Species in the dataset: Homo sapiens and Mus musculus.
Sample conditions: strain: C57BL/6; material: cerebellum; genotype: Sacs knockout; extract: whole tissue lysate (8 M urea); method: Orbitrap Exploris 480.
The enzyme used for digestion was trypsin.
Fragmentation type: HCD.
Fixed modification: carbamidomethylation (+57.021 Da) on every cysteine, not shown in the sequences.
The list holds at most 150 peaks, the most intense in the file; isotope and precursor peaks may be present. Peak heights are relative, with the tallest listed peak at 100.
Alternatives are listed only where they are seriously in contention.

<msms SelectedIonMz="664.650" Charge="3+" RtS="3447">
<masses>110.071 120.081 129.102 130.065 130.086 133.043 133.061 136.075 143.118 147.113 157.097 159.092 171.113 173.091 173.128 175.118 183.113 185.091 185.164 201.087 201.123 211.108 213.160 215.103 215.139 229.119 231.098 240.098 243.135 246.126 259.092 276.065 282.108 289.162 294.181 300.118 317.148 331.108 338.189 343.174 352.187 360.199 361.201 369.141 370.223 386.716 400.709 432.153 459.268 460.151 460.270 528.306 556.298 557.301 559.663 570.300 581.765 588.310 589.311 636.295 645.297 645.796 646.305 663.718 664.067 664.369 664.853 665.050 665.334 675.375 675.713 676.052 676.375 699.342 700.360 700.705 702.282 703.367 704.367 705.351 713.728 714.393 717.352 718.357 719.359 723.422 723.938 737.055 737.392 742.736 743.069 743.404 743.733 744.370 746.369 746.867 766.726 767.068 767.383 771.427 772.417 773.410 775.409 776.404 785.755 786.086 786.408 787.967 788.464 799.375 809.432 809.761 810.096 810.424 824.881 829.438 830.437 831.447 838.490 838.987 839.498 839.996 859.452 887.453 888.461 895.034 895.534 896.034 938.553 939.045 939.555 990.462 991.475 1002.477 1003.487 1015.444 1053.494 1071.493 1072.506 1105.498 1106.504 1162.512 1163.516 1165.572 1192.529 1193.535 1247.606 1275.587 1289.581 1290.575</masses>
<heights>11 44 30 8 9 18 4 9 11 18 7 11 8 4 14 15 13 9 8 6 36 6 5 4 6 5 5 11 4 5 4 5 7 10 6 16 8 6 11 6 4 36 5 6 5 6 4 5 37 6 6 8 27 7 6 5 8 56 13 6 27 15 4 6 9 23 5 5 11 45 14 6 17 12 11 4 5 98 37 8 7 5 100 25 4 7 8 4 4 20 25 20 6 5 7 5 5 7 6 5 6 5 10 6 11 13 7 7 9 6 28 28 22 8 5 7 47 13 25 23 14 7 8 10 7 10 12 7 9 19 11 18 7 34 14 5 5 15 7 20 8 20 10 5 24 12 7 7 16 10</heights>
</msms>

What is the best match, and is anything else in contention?
GRVGWFPSDCLEEVANR (confidence 99%)

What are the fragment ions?
717.352 -> y6, 703.367 -> b6, 588.310 -> y5, 830.437 -> y7, 675.375 -> a6, 120.081 -> imm(F), 704.367 -> b6 iso1, 459.268 -> y4, 360.199 -> y3, 201.123 -> internal EV-28, 1002.477 -> b9, 129.102 -> internal VG-28, 556.298 -> b5, 645.297 -> y11^2, 718.357 -> y6 iso1, 1192.529 -> y10, 1105.498 -> y9, 1162.512 -> b10, 990.462 -> y8, 133.043 -> imm(C(cam)), 676.375 -> a6 iso1, 300.118 -> internal PSD, 1289.581 -> y11, 175.118 -> y1, 645.796 -> y11^2 iso1, 1003.487 -> b9 iso1, 589.311 -> y5 iso1, 831.447 -> y7 iso1, 1193.535 -> y10 iso1, 699.342 -> y6-18, 159.092 -> imm(W), 143.118 -> internal VA-28, 887.453 -> b8, 289.162 -> y2, 1290.575 -> y11 iso1, 1163.516 -> b10 iso1, 185.091 -> internal PS, 171.113 -> internal VA, 859.452 -> a8, 528.306 -> a5, 1106.504 -> y9 iso1, 581.765 -> b10^2, 1247.606 -> a11, 282.108 -> internal PSD-18, 888.461 -> b8 iso1, 1275.587 -> b11, 557.301 -> b5 iso1, 157.097 -> internal VG, 215.139 -> internal LE-28, 460.270 -> y4 iso1, 460.151 -> internal PSDC, 211.108 -> internal EV-18, 343.174 -> y3-17, 636.295 -> y11-18^2, 276.065 -> internal DC, 570.300 -> y5-18, 231.098 -> internal EE-28, 229.119 -> internal EV, 361.201 -> y3 iso1, 370.223 -> b4, 352.187 -> b6^2, 719.359 -> y6 iso2, 259.092 -> internal EE, 400.709 -> b7^2, 243.135 -> internal LE

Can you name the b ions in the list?
b4, b5, b6, b7, b8, b9, b10 and b11.